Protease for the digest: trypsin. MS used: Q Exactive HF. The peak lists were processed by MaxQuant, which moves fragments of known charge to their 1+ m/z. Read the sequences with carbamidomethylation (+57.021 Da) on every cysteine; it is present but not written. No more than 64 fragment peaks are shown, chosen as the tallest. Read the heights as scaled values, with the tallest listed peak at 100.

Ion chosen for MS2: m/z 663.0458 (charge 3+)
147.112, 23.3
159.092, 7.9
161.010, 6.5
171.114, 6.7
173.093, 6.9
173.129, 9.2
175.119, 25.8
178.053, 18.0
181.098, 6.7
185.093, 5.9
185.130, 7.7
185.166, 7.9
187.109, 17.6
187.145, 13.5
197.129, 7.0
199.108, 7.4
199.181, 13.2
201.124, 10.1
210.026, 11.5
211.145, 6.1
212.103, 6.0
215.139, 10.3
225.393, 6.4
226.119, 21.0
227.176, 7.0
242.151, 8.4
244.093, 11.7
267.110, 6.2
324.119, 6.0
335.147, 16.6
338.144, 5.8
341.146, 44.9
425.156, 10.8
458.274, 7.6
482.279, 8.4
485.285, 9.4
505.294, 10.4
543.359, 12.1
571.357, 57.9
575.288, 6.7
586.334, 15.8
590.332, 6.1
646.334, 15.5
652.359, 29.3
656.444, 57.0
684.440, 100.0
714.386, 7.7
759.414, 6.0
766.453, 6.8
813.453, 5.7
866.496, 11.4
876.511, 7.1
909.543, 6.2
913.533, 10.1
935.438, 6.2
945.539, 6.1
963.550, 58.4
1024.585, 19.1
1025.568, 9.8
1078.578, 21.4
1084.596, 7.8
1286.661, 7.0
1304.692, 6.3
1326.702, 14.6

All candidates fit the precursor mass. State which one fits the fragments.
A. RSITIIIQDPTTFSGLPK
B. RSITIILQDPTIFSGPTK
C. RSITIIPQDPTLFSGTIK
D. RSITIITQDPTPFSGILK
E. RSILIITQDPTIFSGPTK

C (RSITIIPQDPTLFSGTIK). Matched fragment ions of the b and y series: 5 for A, 5 for B, 12 for C, 7 for D and 3 for E.

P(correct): 99%
Identified fragments: y_1+ = 147.112 | PT-CO internal = 171.114 | PT-H2O internal = 181.098 | IT-CO internal = 187.145 | IT-H2O internal = 197.129 | PT internal = 199.108 | II-CO internal = 199.181 | y_4-NH3++ = 201.124 | IP internal = 211.145 | IT internal = 215.139 | PQ internal = 226.119 | II internal = 227.176 | QD internal = 244.093 | PQD internal = 341.146 | b_4+ = 458.274 | y_9++ = 482.279 | y_5+ = 505.294 | a_5+ = 543.359 | b_5+ = 571.357 | y_6+ = 652.359 | a_6+ = 656.444 | b_6+ = 684.440 | y_8+ = 866.496 | b_8+ = 909.543 | y_9-H2O+ = 945.539 | y_9+ = 963.550 | b_9+ = 1024.585 | y_10+ = 1078.578 | y_12-NH3+ = 1286.661